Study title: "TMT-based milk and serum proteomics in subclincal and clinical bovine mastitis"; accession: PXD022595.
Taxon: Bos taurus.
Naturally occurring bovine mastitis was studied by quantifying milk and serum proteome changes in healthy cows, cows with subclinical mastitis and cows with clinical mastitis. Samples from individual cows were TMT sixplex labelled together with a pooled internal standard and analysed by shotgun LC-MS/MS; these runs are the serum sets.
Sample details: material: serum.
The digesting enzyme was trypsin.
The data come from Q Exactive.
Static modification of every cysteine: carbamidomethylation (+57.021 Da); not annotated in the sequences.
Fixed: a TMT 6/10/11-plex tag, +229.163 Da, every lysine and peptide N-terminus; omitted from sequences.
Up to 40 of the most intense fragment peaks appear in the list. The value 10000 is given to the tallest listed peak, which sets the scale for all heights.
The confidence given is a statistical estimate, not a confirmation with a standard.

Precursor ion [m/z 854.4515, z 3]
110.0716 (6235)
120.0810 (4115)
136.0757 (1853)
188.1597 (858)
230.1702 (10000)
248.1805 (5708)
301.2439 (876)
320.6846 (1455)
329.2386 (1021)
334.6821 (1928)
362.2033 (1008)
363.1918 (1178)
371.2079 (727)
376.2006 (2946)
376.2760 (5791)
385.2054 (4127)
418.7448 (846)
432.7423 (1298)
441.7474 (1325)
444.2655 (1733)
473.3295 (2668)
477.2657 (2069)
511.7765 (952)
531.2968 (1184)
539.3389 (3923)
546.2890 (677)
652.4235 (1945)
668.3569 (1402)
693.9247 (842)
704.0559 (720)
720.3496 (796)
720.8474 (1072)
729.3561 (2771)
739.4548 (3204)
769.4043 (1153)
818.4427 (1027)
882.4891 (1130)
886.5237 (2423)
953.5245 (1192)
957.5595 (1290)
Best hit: VDSHTLASSNTDFAFSLYK
P(correct): 0.99
Mods: only the fixed ones
Molecular formula: C110[13C]8H179N25[15N]2O36
Calculated mass: 2560.3215 Da
Intensity explained: 80%
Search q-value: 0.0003
Stretches of unproven order: S8-D12
Assignments: immonium H = 110.07 | immonium F = 120.08 | immonium Y = 136.08 | tag ion = 230.17 | a1 = 301.24 | b1 = 329.24 | b4²⁺ = 334.68 | b5-H2O²⁺ = 376.20 | y1 = 376.28 | b5²⁺ = 385.21 | b6-H2O²⁺ = 432.74 | b6²⁺ = 441.75 | b2 = 444.27 | b7²⁺ = 477.27 | b8-H2O²⁺ = 511.78 | b3 = 531.30 | y2 = 539.34 | y3 = 652.42 | b4 = 668.36 | b12-H2O²⁺ = 720.35 | b12-NH3²⁺ = 720.85 | b12²⁺ = 729.36 | y4 = 739.45 | b5 = 769.40 | b6 = 882.49 | y5 = 886.52 | b7 = 953.52 | y6 = 957.56